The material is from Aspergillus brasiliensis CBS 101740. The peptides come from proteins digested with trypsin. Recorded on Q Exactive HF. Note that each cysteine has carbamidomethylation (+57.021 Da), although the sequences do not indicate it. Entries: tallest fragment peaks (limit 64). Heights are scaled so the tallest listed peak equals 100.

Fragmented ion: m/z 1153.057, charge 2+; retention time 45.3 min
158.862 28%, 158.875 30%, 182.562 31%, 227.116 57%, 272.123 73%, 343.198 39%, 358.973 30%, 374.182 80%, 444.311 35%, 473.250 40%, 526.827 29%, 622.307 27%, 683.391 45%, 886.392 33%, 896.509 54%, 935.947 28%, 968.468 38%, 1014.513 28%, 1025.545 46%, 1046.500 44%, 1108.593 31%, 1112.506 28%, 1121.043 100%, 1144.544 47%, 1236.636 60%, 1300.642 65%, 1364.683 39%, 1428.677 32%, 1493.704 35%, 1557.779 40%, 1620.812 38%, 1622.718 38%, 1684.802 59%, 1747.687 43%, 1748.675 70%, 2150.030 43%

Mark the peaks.
227.12: y2 +AH | 374.18: y3 +F | 473.25: y4 +V | 683.39: y6 +PI | 896.51: y8 +GR | 1025.55: y9 +E | 1300.64: y12 +GAM[+15.9949] | 1684.80: y16 | 272.12: b3 +VDG | 1622.72: b16 | 2150.03: b21 | 1108.59: y10-CH4SO | 1620.81: y16-CH4SO | 1144.54: precursor-NH3++

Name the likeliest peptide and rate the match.
VDGVSYGAQQGAM[+15.9949]EGRPIVFAH (0.99)